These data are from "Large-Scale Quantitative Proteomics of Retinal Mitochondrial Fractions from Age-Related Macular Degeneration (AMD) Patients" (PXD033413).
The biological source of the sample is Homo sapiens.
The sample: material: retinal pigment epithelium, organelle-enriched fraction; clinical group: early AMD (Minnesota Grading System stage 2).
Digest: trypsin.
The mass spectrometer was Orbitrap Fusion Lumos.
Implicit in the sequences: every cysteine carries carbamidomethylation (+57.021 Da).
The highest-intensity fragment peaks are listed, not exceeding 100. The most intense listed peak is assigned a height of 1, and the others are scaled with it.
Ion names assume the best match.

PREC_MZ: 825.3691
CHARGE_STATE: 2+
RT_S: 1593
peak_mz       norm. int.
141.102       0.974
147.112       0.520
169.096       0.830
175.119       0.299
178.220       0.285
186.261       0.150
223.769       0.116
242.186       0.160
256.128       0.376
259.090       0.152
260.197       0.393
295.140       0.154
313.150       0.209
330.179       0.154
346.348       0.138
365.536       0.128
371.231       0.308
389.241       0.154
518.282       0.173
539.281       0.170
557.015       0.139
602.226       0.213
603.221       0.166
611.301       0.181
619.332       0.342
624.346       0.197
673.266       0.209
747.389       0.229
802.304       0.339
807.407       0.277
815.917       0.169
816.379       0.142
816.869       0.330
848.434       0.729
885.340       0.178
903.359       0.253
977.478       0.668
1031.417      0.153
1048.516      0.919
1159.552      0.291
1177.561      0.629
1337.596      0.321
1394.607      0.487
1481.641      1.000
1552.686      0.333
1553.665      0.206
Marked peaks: 141.102 = a2; 147.112 = y1; 169.096 = b2; 242.186 = y2-H2O; 256.128 = b3; 260.197 = y2; 295.140 = b4-H2O; 313.150 = b4; 371.231 = y3-H2O; 389.241 = y3; 518.282 = y4; 602.226 = b6; 619.332 = y5; 673.266 = b7; 747.389 = y6; 802.304 = b8; 816.869 = prec-NH3^2+; 848.434 = y7; 885.340 = b9-H2O; 903.359 = b9; 977.478 = y8; 1031.417 = b10; 1048.516 = y9; 1159.552 = y10-H2O; 1177.561 = y10; 1337.596 = y11; 1394.607 = y12; 1481.641 = y13; 1552.686 = y14
Sequences that fit:
- PASGCEAETQTEELK 99%
PTMs: only the fixed ones
Molecular formula: C66H108N18O29S
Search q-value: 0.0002
Protein's organism: Homo sapiens
Order not fixed by the main ion series: none